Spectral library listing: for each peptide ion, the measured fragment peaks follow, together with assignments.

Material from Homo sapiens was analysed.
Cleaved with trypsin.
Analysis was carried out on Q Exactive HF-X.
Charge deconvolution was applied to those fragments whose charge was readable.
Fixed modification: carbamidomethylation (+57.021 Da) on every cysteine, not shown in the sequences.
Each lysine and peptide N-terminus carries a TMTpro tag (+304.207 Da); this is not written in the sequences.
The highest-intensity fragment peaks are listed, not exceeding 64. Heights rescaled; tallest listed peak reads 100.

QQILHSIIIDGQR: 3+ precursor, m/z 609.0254
• 110.072;100 "imm(H)"
• 116.071;3
• 120.081;3
• 158.093;6 "y1-NH3"
• 173.129;4 "int. SI-CO"
• 175.119;24 "y1"
• 183.149;5
• 186.087;4 "int. GQ"
• 199.181;4
• 201.123;5 "int. SI"
• 207.088;4 "int. HS-H2O"
• 211.144;3
• 217.140;4
• 223.156;3 "int. LH-CO"
• 224.067;3
• 225.098;10 "int. HS"
• 225.654;4
• 230.170;6
• 251.151;5 "int. LH"
• 281.170;4
• 302.162;3
• 305.214;18 "intact tag"
• 314.205;5
• 320.172;3 "int. LHS-H2O"
• 323.225;8
• 325.162;3
• 326.146;5
• 338.182;5 "int. LHS"
• 343.173;4 "y3-NH3"
• 360.199;72 "y3"
• 388.288;12
• 433.274;26 "b1"
• 450.300;7
• 451.267;5 "int. ILHS"
• 451.321;9
• 458.200;4 "y4-NH3"
• 461.202;3
• 475.227;6 "y4"
• 533.338;6 "a2"
• 561.333;65 "b2"
• 580.364;6
• 588.311;10 "y5"
• 646.422;13 "a3"
• 674.417;46 "b3"
• 693.448;6
• 701.395;20 "y6"
• 709.522;6
• 737.516;10
• 787.501;32 "b4"
• 814.479;16 "y7"
• 838.565;10
• 893.398;6
• 896.565;4 "a5"
• 901.511;42 "y8"
• 922.393;4
• 924.560;10 "b5"
• 934.643;3
• 977.686;3
• 993.581;15 "b6-H2O"
• 1011.592;11 "b6"
• 1020.558;8 "y9-H2O"
• 1038.570;19 "y9"
• 1106.666;4 "b7-H2O"
• 1151.655;9 "y10"
Confidence: 99%

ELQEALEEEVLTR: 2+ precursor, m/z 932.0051
• 110.072;5
• 120.081;3
• 136.076;3
• 158.092;2 "y1-NH3"
• 175.119;20 "y1"
• 215.139;2
• 230.170;12
• 232.177;2
• 233.180;5
• 241.082;2
• 243.134;3
• 259.093;4
• 259.140;5 "y2-NH3"
• 276.167;4 "y2"
• 305.214;9 "intact tag"
• 323.225;8
• 372.225;2 "y3-NH3"
• 388.135;2 "int. EEE"
• 388.288;3
• 389.251;3 "y3"
• 404.284;3
• 406.262;6 "a1"
• 418.299;2
• 425.202;2
• 434.258;21 "b1"
• 451.321;10
• 488.320;12 "y4"
• 508.342;3
• 519.347;2 "a2"
• 547.342;9 "b2"
• 587.348;5
• 617.362;12 "y5"
• 658.386;6
• 671.407;3
• 675.400;9 "b3"
• 746.404;13 "y6"
• 776.450;2 "a4"
• 784.489;3
• 804.444;16 "b4"
• 875.481;9 "b5"
• 875.488;11
• 988.562;10 "b6"
• 1059.568;18 "y9"
• 1080.673;3
• 1117.604;6 "b7"
• 1188.611;9 "y10"
• 1206.775;2
• 1246.649;2 "b8"
• 1299.647;2 "y11-NH3"
• 1316.669;7 "y11"
• 1375.691;6 "b9"
• 1429.755;22 "y12"
• 1558.799;3
• 1630.831;5
• 1633.844;5
• 1684.842;13
• 1689.864;16
• 1701.867;73
• 1706.882;100
• 1729.868;2
• 1732.861;2
• 1735.873;4
• 1844.991;6
• 1863.005;80 "p"
Confidence: 99%

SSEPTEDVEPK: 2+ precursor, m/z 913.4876
• 173.150;1
• 179.170;2
• 199.108;1 "int. PT"
• 230.170;15
• 232.177;3
• 233.180;5
• 305.214;12 "intact tag"
• 310.140;1 "int. EPT-H2O"
• 316.200;1
• 319.210;2
• 328.151;1 "int. EPT"
• 364.251;2 "a1"
• 376.252;1
• 387.235;5
• 388.288;5
• 391.248;1
• 392.247;17 "b1"
• 443.177;7 "int. PTED"
• 451.285;2 "a2"
• 451.320;9 "y1"
• 461.268;2 "b2-H2O"
• 479.279;10 "b2"
• 502.281;1
• 514.251;2
• 542.246;2 "int. PTEDV"
• 547.372;2
• 548.374;100 "y2"
• 580.327;13 "a3"
• 590.311;4 "b3-H2O"
• 608.322;40 "b3"
• 659.406;12 "y3-H2O"
• 671.288;3 "int. PTEDVE"
• 677.416;11 "y3"
• 705.374;2 "b4"
• 776.485;11 "y4"
• 788.412;2 "b5-H2O"
• 806.423;5 "b5"
• 891.514;5 "y5"
• 907.472;2 "a6"
• 935.465;7 "b6"
• 1020.556;3 "y6"
• 1032.481;3 "b7-H2O"
• 1050.492;37 "b7"
• 1057.519;3
• 1062.530;2
• 1117.465;2
• 1121.563;2 "a8"
• 1123.480;2
• 1131.552;1 "b8-H2O"
• 1149.560;13 "b8"
• 1200.643;2 "y8-H2O"
• 1218.655;13 "y8"
• 1250.608;4 "a9"
• 1260.592;3 "b9-H2O"
• 1278.604;28 "b9"
• 1434.730;2 "y10"
• 1521.761;2
• 1596.812;1
• 1646.822;3
• 1651.833;5
• 1664.832;16
• 1669.846;23
• 1807.961;5
• 1825.969;32 "p"
Confidence: 99%